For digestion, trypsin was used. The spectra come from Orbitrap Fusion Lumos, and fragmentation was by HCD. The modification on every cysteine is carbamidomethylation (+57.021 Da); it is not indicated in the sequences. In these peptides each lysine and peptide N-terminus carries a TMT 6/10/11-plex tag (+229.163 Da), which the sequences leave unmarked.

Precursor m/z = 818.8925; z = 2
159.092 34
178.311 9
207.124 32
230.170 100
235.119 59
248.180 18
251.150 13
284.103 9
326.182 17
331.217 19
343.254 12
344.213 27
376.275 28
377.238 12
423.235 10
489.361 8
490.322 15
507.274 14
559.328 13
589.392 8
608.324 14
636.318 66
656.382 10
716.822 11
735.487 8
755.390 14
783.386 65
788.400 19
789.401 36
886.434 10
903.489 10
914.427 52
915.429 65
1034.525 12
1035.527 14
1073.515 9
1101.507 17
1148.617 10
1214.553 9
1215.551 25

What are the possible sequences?
NYEFMWNPHLG
Certainty: high

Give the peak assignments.
y3: 326.182
y4: 423.235
b1: 344.213
b2: 507.274
b3: 636.318
b4: 783.386
b5: 914.427
b7: 1214.553
a3: 608.324
a4: 755.390
a5: 886.434
immonium W: 159.092
tag ion: 230.170

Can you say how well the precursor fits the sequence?
The theoretical m/z is 818.8926, which gives an error of -0.1 ppm.